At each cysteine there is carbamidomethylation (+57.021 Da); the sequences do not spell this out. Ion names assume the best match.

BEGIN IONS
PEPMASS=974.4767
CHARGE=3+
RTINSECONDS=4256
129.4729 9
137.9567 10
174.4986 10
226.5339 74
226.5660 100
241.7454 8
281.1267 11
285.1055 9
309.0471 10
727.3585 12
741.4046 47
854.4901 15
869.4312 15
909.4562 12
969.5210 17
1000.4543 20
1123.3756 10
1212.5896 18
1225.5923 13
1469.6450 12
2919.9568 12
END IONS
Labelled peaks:
741.4046,y6
854.4901,y7
969.5210,y8
727.3585,b6
1000.4543,b9
Leading candidate: GHYQQLSADPNSLANLDQDLPNNLQR
Conf.: low

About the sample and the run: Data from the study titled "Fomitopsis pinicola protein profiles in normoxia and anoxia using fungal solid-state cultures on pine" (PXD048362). Source species: Fomitopsis pinicola. Enzyme used for proteolysis: trypsin. The peptides were measured on Orbitrap Exploris 480.